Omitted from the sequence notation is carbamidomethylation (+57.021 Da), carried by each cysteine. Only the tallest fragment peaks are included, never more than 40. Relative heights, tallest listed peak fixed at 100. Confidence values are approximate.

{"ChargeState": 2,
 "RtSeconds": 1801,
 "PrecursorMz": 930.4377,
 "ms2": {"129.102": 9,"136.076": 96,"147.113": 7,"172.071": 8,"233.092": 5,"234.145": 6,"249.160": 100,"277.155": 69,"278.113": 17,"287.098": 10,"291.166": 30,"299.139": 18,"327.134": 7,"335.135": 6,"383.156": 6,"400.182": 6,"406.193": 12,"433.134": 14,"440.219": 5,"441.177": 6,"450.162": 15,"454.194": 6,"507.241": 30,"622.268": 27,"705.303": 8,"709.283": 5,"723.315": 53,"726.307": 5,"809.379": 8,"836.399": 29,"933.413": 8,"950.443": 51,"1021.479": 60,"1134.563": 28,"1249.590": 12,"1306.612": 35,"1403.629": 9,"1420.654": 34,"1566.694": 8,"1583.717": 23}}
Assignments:
m/z 249.16: a2
m/z 136.08: Imm-Y
m/z 277.16: b2
m/z 1021.48: y10
m/z 723.32: y7
m/z 950.44: y9
m/z 1306.61: y13
m/z 1420.65: y14
m/z 291.17: y3
m/z 507.24: y5
m/z 836.40: y8
m/z 1134.56: y11
m/z 622.27: y6
m/z 1583.72: y15
m/z 299.14: YY-CO internal
m/z 278.11: YN internal
m/z 450.16: YNGD internal
m/z 1249.59: y12
m/z 406.19: y4
m/z 287.10: NGD internal
m/z 129.10: y1-H2O
m/z 1403.63: y14-NH3
m/z 1566.69: y15-NH3
m/z 705.30: y7-H2O
m/z 172.07: NG internal
m/z 933.41: y9-NH3
m/z 327.13: YY internal
m/z 147.11: y1
m/z 234.15: y2
m/z 400.18: NGDL internal
m/z 335.14: YNG internal
m/z 441.18: YYN internal
m/z 709.28: b6-NH3
m/z 440.22: b3
m/z 726.31: b6
Peptide call: IYYNGDLANLTDTDGSK, 99%
PTMs: none
Molecular formula: C80H122N20O31
Calculated mass: 1858.8585 Da
Mass error: +1.3 ppm
Matched intensity: 96%
Cleavages seen: 15 of 16
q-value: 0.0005
Source protein: Copper amine oxidase-like domain-containing protein (Cthe_2383, A3DI06)
Position in protein: 44-60
Protein's organism: Acetivibrio thermocellus
Measured neutral mass: 1858.861 Da

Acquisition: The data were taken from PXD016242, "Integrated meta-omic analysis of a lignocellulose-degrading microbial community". Conditions of this sample: organism: SEM1b microbial consortium (Ruminiclostridium thermocellum, Coprothermobacter proteolyticus, Methanothermobacter thermautotrophicus and others); material: cells from culture; medium: spruce cellulose medium; time: 13 h. Proteolytic enzyme: trypsin. Fragmentation: HCD; instrument: Q Exactive.